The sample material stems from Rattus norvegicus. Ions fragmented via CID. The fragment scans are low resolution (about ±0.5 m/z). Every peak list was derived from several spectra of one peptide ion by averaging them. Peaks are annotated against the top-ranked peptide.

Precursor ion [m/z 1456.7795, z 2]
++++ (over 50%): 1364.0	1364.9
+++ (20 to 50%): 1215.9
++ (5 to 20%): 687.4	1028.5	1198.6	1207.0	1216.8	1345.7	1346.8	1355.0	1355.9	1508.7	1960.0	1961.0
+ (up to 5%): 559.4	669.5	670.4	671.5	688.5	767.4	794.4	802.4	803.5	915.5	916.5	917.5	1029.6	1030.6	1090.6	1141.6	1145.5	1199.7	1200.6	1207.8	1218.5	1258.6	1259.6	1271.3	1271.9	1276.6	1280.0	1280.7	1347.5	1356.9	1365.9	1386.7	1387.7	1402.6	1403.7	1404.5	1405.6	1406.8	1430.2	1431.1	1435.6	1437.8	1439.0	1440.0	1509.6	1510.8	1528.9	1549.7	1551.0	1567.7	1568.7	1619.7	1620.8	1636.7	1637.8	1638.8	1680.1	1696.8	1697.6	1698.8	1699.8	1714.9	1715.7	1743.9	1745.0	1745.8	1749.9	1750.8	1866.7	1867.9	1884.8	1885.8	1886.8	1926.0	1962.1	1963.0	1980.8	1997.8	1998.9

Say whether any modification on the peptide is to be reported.
None.

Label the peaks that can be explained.
687.4 is y6 | 802.4 is y7 +D | 915.5 is y8 +L | 1028.5 is y9 +L | 1198.6 is y11 +GI | 1345.7 is y12 +F | 1508.7 is y13 +Y | 1636.7 is y14 +Q | 1749.9 is y15 +L | 1960.0 is y17 +PL | 1215.9 is y22^2+ | 1364.0 is y25^2+ +PAQ | 1884.8 is b18 | 670.4 is y6-NH3 | 1619.7 is y14-NH3 | 1355.0 is y25-H2O^2+ | 671.5 is y6-NH3 isotope | 688.5 is y6 isotope | 803.5 is y7 isotope | 916.5 is y8 isotope | 1029.6 is y9 isotope | 1199.7 is y11 isotope | 1346.8 is y12 isotope | 1509.6 is y13 isotope | 1620.8 is y14-NH3 isotope | 1637.8 is y14 isotope | 1750.8 is y15 isotope | 1885.8 is b18 isotope | 1961.0 is y17 isotope

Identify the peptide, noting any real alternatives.
SVPAQPGQTSPLLQYFGILLDQGQLNK
ID confidence: confident, 99%
Could also be: none

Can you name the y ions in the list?
y6, y7, y8, y9, y11, y12, y13, y14, y15, y17, y22 and y25.

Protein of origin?
Clathrin heavy chain 1 (Cltc, P11442), residues 403 to 429.

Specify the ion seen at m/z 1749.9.
For m/z 1749.9, the assignment is y15: the last 15 residues (LQYFGILLDQGQLNK), charge 1+.